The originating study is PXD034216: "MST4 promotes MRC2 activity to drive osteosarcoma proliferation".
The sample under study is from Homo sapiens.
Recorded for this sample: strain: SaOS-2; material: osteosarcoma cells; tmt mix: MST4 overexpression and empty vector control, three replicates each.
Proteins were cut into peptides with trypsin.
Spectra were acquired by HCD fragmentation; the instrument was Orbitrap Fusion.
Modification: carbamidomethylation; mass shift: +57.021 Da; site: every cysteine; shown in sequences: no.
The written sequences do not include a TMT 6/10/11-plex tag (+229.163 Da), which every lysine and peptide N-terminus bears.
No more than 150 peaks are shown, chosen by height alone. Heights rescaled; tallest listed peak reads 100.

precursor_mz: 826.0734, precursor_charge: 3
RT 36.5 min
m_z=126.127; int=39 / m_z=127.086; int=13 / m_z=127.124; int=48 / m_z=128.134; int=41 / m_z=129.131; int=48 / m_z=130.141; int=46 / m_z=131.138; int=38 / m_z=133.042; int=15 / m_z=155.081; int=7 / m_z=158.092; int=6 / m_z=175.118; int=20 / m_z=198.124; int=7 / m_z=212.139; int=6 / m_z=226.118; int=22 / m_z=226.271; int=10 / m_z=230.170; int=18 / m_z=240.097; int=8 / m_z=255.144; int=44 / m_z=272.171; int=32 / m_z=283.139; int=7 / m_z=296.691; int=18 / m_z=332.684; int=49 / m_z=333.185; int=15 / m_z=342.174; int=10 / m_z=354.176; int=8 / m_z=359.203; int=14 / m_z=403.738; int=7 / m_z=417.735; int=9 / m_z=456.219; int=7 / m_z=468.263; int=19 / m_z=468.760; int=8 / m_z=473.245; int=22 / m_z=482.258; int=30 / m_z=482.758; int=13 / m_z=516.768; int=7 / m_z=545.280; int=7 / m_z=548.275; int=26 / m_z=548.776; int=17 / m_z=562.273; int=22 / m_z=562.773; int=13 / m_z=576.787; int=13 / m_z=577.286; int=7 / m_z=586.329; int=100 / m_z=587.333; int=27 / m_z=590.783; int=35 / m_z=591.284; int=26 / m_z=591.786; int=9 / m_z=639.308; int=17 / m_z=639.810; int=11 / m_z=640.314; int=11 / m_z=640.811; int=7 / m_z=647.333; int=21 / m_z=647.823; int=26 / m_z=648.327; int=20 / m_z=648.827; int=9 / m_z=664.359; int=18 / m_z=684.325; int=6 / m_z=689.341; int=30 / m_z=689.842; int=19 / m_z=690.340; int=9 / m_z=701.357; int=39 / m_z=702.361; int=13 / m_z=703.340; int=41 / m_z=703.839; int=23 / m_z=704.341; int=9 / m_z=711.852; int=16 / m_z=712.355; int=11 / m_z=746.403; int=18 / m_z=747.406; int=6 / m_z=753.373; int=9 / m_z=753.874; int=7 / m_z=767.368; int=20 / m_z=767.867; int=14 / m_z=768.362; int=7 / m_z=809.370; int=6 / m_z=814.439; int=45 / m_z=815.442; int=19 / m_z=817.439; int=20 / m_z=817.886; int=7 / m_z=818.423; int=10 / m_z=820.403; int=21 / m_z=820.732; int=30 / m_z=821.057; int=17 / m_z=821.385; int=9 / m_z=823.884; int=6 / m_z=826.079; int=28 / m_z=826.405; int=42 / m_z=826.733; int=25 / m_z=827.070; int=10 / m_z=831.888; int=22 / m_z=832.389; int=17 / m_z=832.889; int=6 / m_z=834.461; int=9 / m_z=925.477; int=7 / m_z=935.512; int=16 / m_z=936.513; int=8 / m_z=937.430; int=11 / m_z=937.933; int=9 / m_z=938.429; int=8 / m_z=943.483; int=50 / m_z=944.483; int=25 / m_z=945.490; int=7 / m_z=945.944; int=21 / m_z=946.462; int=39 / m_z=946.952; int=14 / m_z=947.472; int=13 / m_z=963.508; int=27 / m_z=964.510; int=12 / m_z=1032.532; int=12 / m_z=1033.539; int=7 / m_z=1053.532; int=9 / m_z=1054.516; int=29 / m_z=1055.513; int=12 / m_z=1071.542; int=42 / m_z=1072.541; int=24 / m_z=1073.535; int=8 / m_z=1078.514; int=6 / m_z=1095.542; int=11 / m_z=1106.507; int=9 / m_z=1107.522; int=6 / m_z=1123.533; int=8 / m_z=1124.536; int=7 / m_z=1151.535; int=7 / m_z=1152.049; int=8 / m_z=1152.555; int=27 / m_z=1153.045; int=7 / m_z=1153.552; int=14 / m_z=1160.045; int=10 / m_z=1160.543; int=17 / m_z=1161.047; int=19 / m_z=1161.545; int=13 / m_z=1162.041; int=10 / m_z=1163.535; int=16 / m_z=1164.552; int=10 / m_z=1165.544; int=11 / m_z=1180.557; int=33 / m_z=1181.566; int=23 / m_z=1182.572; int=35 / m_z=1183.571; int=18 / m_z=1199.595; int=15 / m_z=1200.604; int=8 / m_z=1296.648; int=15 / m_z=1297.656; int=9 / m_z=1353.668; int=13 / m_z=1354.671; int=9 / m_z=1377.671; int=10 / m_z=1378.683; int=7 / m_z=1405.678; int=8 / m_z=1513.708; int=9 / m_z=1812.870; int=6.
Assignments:
175.118 → y(1) +R
272.171 → y(2) +P
359.203 → y(3) +S
473.245 → y(4) +N
586.329 → y(5) +L
701.357 → y(6) +D
814.439 → y(7) +L
943.483 → y(8) +E
1071.542 → y(9) +Q
1199.595 → y(10) +Q
1296.648 → y(11) +P
1353.668 → y(12) +G
1513.708 → y(13) +C
664.359 → b(3) +YRD
332.684 → b(3) 2+
834.461 → b(5) +VA
417.735 → b(5) 2+
963.508 → b(6) +E
482.258 → b(6) 2+
1123.533 → b(7) +C
562.273 → b(7) 2+
1180.557 → b(8) +G
590.783 → b(8) 2+
639.308 → b(9) 2+ +P
1405.678 → b(10) +Q
703.340 → b(10) 2+
767.368 → b(11) 2+ +Q
831.888 → b(12) 2+ +E
945.944 → b(14) 2+ +LD
158.092 → y(1)-NH3
255.144 → y(2)-NH3
342.174 → y(3)-NH3
456.219 → y(4)-NH3
684.325 → y(6)-NH3
925.477 → y(8)-H2O
1053.532 → y(9)-H2O
1054.516 → y(9)-NH3
1182.572 → y(10)-NH3
647.333 → b(3)-NH3
746.403 → b(4)-NH3
817.439 → b(5)-NH3
1106.507 → b(7)-NH3
1163.535 → b(8)-NH3
937.430 → b(14)-NH3 2+
935.512 → a(6)
1095.542 → a(7)
1377.671 → a(10)
820.403 → precursor-NH3 3+
127.086 → int GP-CO
155.081 → int GP
198.124 → int PQ-CO
226.118 → int PQ
283.139 → int GPQ
354.176 → int PQQ
133.042 → immonium C(cam)
230.170 → intact tag
126.127 → reporter
127.124 → reporter
128.134 → reporter
129.131 → reporter
130.141 → reporter
131.138 → reporter
333.185 → b(3) 2+ iso1
482.758 → b(6) 2+ iso1
562.773 → b(7) 2+ iso1
587.333 → y(5) iso1
591.284 → b(8) 2+ iso1
591.786 → b(8) 2+ iso2
639.810 → b(9) 2+ iso1
640.314 → b(9) 2+ iso2
640.811 → b(9) 2+ iso3
702.361 → y(6) iso1
703.839 → b(10) 2+ iso1
704.341 → b(10) 2+ iso2
747.406 → b(4)-NH3 iso1
767.867 → b(11) 2+ iso1
768.362 → b(11) 2+ iso2
815.442 → y(7) iso1
820.732 → precursor-NH3 3+ iso1
832.389 → b(12) 2+ iso1
832.889 → b(12) 2+ iso2
936.513 → a(6) iso1
937.933 → b(14)-NH3 2+ iso1
938.429 → b(14)-NH3 2+ iso2
944.483 → y(8) iso1
945.490 → y(8) iso2
964.510 → b(6) iso1
1055.513 → y(9)-NH3 iso1
1072.541 → y(9) iso1
1124.536 → b(7) iso1
1181.566 → b(8) iso1
1183.571 → y(10)-NH3 iso1
1200.604 → y(10) iso1
1297.656 → y(11) iso1
1354.671 → y(12) iso1
1378.683 → a(10) iso1
Possible peptides: {"YRDVAECGPQQELDLNSPR": "99%"}
Formula: C101[13C]4H167N30[15N]O36S; Calculated mass: 2475.2015 Da; Mass error: -1.3 ppm; Intensity explained: 72%; Protein: Mini-chromosome maintenance complex-binding protein (MCMBP, Q9BTE3); Species: Homo sapiens; Neutral mass: 2475.198 Da